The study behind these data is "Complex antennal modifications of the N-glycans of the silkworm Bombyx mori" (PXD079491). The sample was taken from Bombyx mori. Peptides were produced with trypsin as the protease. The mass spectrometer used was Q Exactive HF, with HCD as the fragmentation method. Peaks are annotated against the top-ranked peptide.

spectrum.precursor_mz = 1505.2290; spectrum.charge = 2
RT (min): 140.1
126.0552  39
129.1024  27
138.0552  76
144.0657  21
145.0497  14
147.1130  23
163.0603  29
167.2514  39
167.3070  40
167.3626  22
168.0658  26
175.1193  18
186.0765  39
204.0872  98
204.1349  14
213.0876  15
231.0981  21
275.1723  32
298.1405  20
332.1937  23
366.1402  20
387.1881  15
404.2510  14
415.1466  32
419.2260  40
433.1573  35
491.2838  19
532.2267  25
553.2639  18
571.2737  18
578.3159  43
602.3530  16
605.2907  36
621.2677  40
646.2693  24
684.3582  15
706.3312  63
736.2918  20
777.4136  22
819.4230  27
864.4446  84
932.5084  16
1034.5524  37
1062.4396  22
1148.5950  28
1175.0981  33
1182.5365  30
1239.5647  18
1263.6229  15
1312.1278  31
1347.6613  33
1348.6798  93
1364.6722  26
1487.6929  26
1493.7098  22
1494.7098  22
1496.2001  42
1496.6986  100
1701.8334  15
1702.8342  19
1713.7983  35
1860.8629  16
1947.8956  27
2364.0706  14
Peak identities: 147.11 is y1 | 275.17 is y3 | 602.35 is y6 | 1701.83 is y16 | 1312.13 is y24²⁺ | 387.19 is b4 | 129.10 is y1-H2O | 298.14 is b3-H2O | 571.27 is b6-H2O | 684.36 is b7-H2O | 1496.20 is precursor-H2O²⁺ | 1496.70 is precursor-NH3²⁺ | 1702.83 is y16 M+1
ID: DTVATTLFN[Deamidated]TQDSSDLAERPEDVVEGAK, probability 30%; or DTVATTLFNTQ[Deamidated]DSSDLAERPEDVVEGAK, probability 20%; or DTVATTLFNTQDSSDLAERPEDVVEGAK with an M+1 precursor, probability 5%; or something unlisted, probability 45%